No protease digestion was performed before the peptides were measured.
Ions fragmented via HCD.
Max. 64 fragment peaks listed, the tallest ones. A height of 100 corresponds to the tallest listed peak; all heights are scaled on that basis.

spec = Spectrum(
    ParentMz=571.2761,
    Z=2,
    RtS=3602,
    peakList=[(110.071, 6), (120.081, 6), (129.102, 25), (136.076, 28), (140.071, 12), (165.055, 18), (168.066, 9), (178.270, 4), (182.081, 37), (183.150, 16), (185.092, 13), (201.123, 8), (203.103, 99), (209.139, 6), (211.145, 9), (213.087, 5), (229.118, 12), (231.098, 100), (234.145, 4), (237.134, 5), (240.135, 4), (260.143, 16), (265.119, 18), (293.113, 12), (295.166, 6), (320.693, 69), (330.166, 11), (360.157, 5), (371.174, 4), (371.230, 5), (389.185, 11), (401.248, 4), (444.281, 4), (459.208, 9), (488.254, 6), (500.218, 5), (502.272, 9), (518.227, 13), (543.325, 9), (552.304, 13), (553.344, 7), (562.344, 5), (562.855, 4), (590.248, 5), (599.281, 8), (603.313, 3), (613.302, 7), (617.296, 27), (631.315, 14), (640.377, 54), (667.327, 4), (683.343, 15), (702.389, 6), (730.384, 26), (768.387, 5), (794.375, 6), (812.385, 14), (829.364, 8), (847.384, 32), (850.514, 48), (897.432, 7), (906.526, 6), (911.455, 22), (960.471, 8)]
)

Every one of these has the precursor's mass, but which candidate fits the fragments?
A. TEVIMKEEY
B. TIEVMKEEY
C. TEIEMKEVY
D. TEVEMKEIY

D
The b and y ion matches total 7 for A, 3 for B, 4 for C and 12 for D.

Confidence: 0.99
Explained peaks: b2 (231.098), a2 (203.103), y1 (182.081), b7 (847.384), imm. Y (136.076), y7 (911.455), internal MK (260.143), y5 (683.343), y6 (812.385), internal EMKE (518.227), y4 (552.304), internal EV (229.118), b3 (330.166), internal EMK (389.185), internal MKEI (502.272), b4 (459.208), internal EV-CO (201.123), b8 (960.471), internal VEMK (488.254), y2 (295.166), y6-H2O (794.375), b2-H2O (213.087), internal VEM (360.157), internal KEI (371.230), b5 (590.248), internal EMK-H2O (371.174)